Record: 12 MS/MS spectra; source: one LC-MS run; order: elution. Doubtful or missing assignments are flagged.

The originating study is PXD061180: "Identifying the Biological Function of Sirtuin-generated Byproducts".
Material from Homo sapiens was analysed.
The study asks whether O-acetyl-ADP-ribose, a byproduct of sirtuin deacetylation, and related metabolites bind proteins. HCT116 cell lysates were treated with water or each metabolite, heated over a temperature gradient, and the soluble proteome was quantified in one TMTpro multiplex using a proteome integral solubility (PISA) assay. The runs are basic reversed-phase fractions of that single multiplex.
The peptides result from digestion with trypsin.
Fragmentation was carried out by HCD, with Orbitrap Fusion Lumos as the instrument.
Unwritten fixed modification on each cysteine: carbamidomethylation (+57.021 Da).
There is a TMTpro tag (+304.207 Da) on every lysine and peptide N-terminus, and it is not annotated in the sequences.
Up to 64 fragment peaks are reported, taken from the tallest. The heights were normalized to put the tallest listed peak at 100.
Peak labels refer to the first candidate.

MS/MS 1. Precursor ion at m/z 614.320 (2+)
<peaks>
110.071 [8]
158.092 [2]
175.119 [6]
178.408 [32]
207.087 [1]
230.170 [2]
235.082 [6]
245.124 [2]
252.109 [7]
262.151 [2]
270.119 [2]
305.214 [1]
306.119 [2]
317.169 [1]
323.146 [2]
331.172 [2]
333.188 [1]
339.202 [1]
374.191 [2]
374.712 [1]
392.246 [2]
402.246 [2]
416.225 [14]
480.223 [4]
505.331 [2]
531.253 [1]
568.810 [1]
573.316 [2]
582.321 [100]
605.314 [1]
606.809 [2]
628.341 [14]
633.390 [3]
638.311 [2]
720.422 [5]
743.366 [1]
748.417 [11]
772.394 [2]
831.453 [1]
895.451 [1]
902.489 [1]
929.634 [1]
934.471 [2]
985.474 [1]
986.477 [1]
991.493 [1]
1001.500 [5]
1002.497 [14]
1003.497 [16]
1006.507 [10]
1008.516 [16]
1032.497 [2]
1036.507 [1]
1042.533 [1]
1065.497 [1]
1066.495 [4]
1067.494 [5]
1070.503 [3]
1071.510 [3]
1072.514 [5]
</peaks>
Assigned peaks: 175.119 y1; 262.151 y2; 333.188 y3; 480.223 y4; 392.246 b1; 505.331 b2; 633.390 b3; 748.417 b4; 895.451 b5; 158.092 y1-NH3; 245.124 y2-NH3; 416.225 y4-CH4SO; 531.253 y5-CH4SO; 772.394 y7-CH4SO; 831.453 b5-CH4SO; 902.489 b6-CH4SO; 720.422 a4; 582.321 p-CH4SO++; 605.314 p-H2O++; 305.214 intact tag
Candidate: SLQDM[Oxidation]ASR (0.90)
Matched intensity: 47%; Source protein: COP9 signalosome complex subunit 3 (COPS3, Q9UNS2); Protein positions: 318-325; Precursor neutral mass: 1226.625 Da; Termini: one end was not made by the enzyme

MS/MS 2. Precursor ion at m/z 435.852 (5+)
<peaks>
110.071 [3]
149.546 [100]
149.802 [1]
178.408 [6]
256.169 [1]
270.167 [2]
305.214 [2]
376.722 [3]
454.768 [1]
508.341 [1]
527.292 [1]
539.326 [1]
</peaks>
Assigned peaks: 508.341 y2; 527.292 y7++; 539.326 b2; 270.167 b2++; 376.722 b4++; 454.768 b6++; 110.071 imm(H); 305.214 intact tag
Candidate: PHVNVGTIGHVDHGK (0.90)
Matched intensity: 12%; Source protein: Elongation factor Tu, mitochondrial (TUFM, P49411); Protein positions: 59-73; Precursor neutral mass: 2174.224 Da

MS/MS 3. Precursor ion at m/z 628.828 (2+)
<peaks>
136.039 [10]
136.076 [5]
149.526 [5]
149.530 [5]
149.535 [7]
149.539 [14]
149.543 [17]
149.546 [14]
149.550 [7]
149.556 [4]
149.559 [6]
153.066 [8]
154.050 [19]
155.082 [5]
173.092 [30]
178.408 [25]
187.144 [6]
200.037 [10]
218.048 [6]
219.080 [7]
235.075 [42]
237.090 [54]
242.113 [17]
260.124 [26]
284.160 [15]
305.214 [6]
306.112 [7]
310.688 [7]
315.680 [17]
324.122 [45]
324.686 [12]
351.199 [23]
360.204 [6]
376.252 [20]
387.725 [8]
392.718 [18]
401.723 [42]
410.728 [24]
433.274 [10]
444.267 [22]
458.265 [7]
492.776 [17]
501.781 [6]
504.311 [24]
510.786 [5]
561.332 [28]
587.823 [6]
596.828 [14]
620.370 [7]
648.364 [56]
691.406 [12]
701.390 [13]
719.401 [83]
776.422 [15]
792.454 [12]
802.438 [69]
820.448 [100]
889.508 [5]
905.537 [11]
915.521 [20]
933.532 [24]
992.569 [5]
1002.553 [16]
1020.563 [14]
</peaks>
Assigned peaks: 237.090 y2; 324.122 y3; 376.252 b1; 433.274 b2; 504.311 b3; 561.332 b4; 648.364 b5; 719.401 b6; 820.448 b7; 933.532 b8; 1020.563 b9; 173.092 y2-CH4SO; 219.080 y2-H2O; 260.124 y3-CH4SO; 306.112 y3-H2O; 701.390 b6-H2O; 802.438 b7-H2O; 915.521 b8-H2O; 1002.553 b9-H2O; 620.370 a5; 691.406 a6; 792.454 a7; 905.537 a8; 992.569 a9; 596.828 p-CH4SO++; 235.075 internal SM[Oxidation]; 305.214 intact tag
Candidate: AGAGSATLSM[Oxidation]A (0.99)
Matched intensity: 63%; Source protein: Malate dehydrogenase, mitochondrial (MDH2, P40926); Protein positions: 242-252; Precursor neutral mass: 1255.641 Da; Termini: one end was not made by the enzyme

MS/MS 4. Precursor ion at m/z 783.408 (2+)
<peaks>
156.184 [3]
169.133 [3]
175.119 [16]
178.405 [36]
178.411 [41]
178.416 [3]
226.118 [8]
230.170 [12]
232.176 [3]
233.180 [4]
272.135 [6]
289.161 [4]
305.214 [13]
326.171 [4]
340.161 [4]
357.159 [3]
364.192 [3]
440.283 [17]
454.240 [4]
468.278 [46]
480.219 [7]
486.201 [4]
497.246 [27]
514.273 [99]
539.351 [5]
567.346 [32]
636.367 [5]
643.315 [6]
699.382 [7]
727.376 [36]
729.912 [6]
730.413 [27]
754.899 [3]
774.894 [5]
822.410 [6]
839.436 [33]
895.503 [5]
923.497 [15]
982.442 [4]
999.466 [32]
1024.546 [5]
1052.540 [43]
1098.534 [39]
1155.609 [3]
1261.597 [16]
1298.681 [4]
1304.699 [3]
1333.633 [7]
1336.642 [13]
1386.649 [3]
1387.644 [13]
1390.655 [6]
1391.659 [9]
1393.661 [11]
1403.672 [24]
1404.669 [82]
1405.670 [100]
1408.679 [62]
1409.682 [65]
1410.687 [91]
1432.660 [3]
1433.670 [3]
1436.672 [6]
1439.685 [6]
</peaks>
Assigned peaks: 175.119 y1; 289.161 y2; 514.273 y4; 643.315 y5; 839.436 y7; 999.466 y8; 1098.534 y9; 468.278 b1; 567.346 b2; 727.376 b3; 923.497 b5; 1052.540 b6; 272.135 y2-NH3; 497.246 y4-NH3; 822.410 y7-NH3; 982.442 y8-NH3; 440.283 a1; 539.351 a2; 699.382 a3; 895.503 a5; 1024.546 a6; 774.894 p-NH3++; 326.171 internal PVE; 340.161 internal PQN; 357.159 internal VCP; 486.201 internal CPVE; 305.214 intact tag
Candidate: YVCPVEPQNR (0.99)
Matched intensity: 42%; Source protein: Phosphoserine aminotransferase (PSAT1, Q9Y617); Protein positions: 289-298; Precursor neutral mass: 1564.801 Da; Termini: one end was not made by the enzyme

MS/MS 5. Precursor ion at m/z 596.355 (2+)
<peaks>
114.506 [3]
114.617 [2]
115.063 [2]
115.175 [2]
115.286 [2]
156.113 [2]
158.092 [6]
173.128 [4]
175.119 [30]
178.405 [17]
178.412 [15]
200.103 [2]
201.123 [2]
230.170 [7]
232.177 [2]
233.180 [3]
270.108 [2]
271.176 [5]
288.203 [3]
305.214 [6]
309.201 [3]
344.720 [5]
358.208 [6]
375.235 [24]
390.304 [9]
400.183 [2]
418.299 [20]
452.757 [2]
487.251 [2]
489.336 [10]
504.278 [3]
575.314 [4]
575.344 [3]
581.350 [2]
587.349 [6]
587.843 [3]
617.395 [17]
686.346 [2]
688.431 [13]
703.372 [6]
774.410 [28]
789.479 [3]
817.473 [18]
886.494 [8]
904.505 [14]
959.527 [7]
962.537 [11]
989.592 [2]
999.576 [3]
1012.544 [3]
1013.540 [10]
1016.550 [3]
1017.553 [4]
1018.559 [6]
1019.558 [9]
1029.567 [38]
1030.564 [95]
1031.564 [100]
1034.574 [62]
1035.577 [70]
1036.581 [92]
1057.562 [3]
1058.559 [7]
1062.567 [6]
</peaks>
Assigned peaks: 175.119 y1; 288.203 y2; 375.235 y3; 504.278 y4; 575.314 y5; 703.372 y6; 774.410 y7; 418.299 b1; 489.336 b2; 617.395 b3; 688.431 b4; 817.473 b5; 904.505 b6; 158.092 y1-NH3; 271.176 y2-NH3; 358.208 y3-NH3; 487.251 y4-NH3; 686.346 y6-NH3; 886.494 b6-H2O; 999.576 b7-H2O; 390.304 a1; 789.479 a5; 587.349 p-H2O++; 587.843 p-NH3++; 400.183 internal AQAE; 305.214 intact tag
Candidate: IAQAESLR (0.99)
Matched intensity: 29%; Source protein: Small ribosomal subunit protein uS3 (RPS3, P23396); Protein positions: 99-106; Precursor neutral mass: 1190.695 Da; Termini: one end was not made by the enzyme

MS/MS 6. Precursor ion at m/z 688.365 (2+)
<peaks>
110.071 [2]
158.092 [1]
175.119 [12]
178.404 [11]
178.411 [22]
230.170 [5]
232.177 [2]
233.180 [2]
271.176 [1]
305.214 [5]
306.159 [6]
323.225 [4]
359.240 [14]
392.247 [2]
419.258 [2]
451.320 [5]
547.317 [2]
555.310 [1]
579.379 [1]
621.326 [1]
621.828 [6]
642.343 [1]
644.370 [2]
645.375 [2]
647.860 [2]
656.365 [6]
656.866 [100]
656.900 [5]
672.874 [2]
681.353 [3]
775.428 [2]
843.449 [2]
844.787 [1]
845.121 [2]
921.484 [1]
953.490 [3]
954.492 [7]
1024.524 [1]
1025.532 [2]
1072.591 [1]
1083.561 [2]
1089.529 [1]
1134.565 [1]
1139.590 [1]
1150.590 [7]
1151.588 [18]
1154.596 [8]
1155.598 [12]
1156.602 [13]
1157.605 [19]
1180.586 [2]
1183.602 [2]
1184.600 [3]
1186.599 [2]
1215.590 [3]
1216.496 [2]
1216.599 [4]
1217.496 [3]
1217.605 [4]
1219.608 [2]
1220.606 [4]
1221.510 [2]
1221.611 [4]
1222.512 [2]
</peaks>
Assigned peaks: 175.119 y1; 359.240 y3; 392.247 b1; 555.310 b2; 642.343 b3; 158.092 y1-NH3; 271.176 y2-NH3; 953.490 b6-CH4SO; 1024.524 b7-CH4SO; 1183.602 b8-H2O; 656.365 p-CH4SO++; 305.214 intact tag
Candidate: SYSM[Oxidation]LDAIR (0.45)
Precursor neutral mass: 1374.715 Da

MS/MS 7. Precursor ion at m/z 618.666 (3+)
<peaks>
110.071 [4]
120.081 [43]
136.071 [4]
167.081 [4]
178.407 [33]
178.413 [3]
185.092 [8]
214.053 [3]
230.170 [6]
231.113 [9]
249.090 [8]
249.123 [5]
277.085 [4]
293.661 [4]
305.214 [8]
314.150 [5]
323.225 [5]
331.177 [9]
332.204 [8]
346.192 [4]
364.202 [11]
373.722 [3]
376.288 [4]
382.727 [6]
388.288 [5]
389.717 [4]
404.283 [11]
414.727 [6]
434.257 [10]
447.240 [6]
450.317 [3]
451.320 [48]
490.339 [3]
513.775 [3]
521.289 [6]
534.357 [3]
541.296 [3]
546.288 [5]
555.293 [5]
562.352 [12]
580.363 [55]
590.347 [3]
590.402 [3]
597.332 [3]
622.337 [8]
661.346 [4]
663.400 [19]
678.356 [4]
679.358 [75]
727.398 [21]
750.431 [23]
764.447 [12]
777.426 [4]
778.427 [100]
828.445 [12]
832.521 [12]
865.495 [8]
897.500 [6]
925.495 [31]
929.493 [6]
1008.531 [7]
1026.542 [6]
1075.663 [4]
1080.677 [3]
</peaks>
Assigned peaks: 451.320 y1; 580.363 y2; 727.398 y3; 364.202 y3++; 828.445 y4; 414.727 y4++; 929.493 y5; 434.257 b1; 521.289 b2; 622.337 b3; 679.358 b4; 778.427 b5; 925.495 b6; 1026.542 b7; 562.352 y2-H2O; 663.400 y3-CH4SO; 332.204 y3-CH4SO++; 764.447 y4-CH4SO; 382.727 y4-CH4SO++; 865.495 y5-CH4SO; 661.346 b4-H2O; 1008.531 b7-H2O; 750.431 a5; 897.500 a6; 597.332 p-CH4SO+++; 231.113 internal FT-H2O; 249.090 internal TM[Oxidation]; 249.123 internal FT; 277.085 internal M[Oxidation]E; 120.081 imm(F); 305.214 intact tag
Candidate: ESTGVFTTM[Oxidation]EK (0.99)
Matched intensity: 76%; Source protein: Glyceraldehyde-3-phosphate dehydrogenase (GAPDH, P04406); Protein positions: 97-107; Precursor neutral mass: 1852.976 Da; Termini: one end was not made by the enzyme

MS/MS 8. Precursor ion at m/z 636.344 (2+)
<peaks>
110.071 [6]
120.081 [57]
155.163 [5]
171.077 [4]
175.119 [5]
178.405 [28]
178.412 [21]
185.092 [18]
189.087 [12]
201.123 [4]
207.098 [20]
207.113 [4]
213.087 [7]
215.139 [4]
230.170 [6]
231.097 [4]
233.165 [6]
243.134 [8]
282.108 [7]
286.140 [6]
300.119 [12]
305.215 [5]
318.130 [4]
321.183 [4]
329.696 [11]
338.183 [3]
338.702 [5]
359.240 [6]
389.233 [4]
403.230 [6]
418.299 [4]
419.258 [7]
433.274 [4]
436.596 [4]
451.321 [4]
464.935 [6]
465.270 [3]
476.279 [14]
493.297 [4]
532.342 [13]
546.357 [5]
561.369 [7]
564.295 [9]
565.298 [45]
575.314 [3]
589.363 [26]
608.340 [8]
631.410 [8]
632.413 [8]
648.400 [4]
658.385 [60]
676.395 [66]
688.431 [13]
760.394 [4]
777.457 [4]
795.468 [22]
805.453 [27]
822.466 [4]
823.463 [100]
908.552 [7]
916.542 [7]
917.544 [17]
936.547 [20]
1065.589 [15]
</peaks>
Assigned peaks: 207.098 y2; 419.258 b1; 476.279 b2; 589.363 b3; 676.395 b4; 823.463 b5; 936.547 b6; 1065.589 b7; 189.087 y2-H2O; 318.130 y3-H2O; 658.385 b4-H2O; 805.453 b5-H2O; 561.369 a3; 648.400 a4; 795.468 a5; 908.552 a6; 201.123 internal LS; 213.087 internal ET-H2O; 215.139 internal IE-CO; 231.097 internal ET; 243.134 internal IE; 120.081 imm(F); 305.215 intact tag
Candidate: NGLSFIETS (0.99)
Matched intensity: 59%; Source protein: Ras-related protein Rab-11A (RAB11A, P62491); Protein positions: 146-154; Precursor neutral mass: 1270.673 Da; Termini: one end was not made by the enzyme

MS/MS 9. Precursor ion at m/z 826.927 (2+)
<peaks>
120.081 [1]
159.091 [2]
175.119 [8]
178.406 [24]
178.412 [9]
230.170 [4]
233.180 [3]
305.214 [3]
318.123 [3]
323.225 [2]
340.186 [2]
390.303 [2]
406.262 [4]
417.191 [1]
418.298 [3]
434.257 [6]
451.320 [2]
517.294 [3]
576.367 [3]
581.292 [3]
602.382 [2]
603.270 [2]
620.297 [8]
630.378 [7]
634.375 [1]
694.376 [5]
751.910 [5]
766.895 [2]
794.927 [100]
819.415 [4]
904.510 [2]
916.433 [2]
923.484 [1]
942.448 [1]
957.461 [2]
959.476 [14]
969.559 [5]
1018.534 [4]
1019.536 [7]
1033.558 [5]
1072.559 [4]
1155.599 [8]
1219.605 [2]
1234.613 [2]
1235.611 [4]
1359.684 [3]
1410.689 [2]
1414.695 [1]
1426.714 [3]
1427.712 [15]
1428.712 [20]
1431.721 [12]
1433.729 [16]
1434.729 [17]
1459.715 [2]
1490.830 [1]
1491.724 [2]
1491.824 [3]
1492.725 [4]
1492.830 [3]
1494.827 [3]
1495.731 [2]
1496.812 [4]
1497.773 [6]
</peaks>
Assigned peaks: 175.119 y1; 620.297 y4; 959.476 y7; 1072.559 y8; 1219.605 y9; 434.257 b1; 581.292 b2; 694.376 b3; 904.510 b5; 1033.558 b6; 318.123 y2-NH3; 417.191 y3-NH3; 603.270 y4-NH3; 942.448 y7-NH3; 1155.599 y9-CH4SO; 517.294 b2-CH4SO; 630.378 b3-CH4SO; 969.559 b6-CH4SO; 406.262 a1; 794.927 p-CH4SO++; 159.091 imm(W); 305.214 intact tag
Candidate: EM[Oxidation]IPIEWVCR (0.99)
Matched intensity: 48%; Source protein: Bifunctional phosphoribosylaminoimidazole carboxylase/phosphoribosylaminoimidazole succinocarboxamide synthetase (PAICS, P22234); Protein positions: 92-101; Precursor neutral mass: 1651.839 Da; Termini: one end was not made by the enzyme

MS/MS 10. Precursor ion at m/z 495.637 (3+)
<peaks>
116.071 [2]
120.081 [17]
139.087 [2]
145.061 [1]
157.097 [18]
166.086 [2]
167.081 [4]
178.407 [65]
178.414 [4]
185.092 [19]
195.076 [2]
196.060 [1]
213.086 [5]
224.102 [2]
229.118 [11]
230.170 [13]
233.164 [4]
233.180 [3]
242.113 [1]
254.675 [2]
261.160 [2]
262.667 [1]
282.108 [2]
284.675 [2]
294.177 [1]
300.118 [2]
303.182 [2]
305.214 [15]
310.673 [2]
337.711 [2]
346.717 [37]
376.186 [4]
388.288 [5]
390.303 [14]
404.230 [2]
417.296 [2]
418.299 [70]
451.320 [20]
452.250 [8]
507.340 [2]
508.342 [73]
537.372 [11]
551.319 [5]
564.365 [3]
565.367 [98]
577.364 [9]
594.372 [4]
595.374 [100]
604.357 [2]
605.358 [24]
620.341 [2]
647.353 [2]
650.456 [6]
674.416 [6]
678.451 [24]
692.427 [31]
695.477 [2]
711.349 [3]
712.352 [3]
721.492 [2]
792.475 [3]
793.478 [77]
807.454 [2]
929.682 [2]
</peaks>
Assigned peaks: 451.320 y1; 508.342 y2; 254.675 y2++; 595.374 y3; 692.427 y4; 346.717 y4++; 807.454 y5; 404.230 y5++; 418.299 b1; 565.367 b2; 678.451 b3; 793.478 b4; 577.364 y3-H2O; 674.416 y4-H2O; 337.711 y4-H2O++; 390.303 a1; 537.372 a2; 650.456 a3; 145.061 internal SG; 157.097 internal PS-CO; 167.081 internal PS-H2O; 185.092 internal PS; 213.086 internal DP; 224.102 internal PSG-H2O; 229.118 internal LD; 233.164 internal FL-CO; 242.113 internal PSG; 261.160 internal FL; 282.108 internal DPS-H2O; 300.118 internal DPS; 376.186 internal FLD; 120.081 imm(F); 305.214 intact tag
Candidate: LFLDPSGK (0.99)
Matched intensity: 80%; Source protein: Thioredoxin domain-containing protein 12 (TXNDC12, O95881); Protein positions: 116-123; Precursor neutral mass: 1483.889 Da; Termini: one end was not made by the enzyme

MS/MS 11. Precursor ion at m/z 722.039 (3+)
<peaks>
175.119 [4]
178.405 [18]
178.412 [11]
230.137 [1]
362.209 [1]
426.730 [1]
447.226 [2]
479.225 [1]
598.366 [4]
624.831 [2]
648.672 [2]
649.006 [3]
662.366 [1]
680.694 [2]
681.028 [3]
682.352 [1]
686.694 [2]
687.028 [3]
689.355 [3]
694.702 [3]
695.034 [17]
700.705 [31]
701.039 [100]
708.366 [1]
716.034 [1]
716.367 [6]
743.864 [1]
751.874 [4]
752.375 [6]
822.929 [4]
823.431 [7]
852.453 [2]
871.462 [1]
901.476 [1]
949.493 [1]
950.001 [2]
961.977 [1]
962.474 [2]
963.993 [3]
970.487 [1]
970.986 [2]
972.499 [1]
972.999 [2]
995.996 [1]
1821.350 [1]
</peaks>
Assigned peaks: 175.119 y1; 662.366 y6; 479.225 y9++; 362.209 b3++; 852.453 b4; 426.730 b4++; 751.874 b10++; 598.366 y6-CH4SO; 447.226 y9-CH4SO++; 700.705 p-CH4SO+++; 716.034 p-H2O+++; 716.367 p-NH3+++; 752.375 b10++ isotope
Candidate: RFDEILEASDGIM[Oxidation]VAR plus a sodium ion in place of a proton (+21.982 Da), site not determined (0.40)
Precursor neutral mass: 2163.095 Da

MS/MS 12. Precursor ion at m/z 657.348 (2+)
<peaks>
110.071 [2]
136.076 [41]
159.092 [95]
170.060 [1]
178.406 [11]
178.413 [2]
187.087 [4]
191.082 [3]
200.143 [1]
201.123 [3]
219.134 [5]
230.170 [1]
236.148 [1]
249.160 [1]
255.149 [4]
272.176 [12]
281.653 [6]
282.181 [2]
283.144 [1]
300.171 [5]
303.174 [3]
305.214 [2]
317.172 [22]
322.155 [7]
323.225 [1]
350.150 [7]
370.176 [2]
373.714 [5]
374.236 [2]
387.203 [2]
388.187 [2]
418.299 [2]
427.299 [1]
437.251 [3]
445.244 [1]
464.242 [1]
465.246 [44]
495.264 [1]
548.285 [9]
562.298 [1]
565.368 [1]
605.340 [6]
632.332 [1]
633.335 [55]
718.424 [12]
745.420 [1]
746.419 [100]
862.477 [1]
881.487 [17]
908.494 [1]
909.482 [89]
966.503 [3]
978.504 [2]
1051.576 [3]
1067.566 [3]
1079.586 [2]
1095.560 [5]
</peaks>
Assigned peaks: 219.134 y2; 465.246 b1; 562.298 b2; 633.335 b3; 746.419 b4; 909.482 b5; 1095.560 b6; 201.123 y2-H2O; 387.203 y3-H2O; 437.251 a1; 605.340 a3; 718.424 a4; 881.487 a5; 1067.566 a6; 272.176 internal WL-CO; 282.181 internal PAL; 300.171 internal WL; 322.155 internal YW-CO; 350.150 internal YW; 445.244 internal PALY; 136.076 imm(Y); 159.092 imm(W); 305.214 intact tag
Candidate: CPALYWLS (0.99)
Matched intensity: 83%; Source protein: S-formylglutathione hydrolase (ESD, P10768); Protein positions: 45-52; Precursor neutral mass: 1312.681 Da; Termini: one end was not made by the enzyme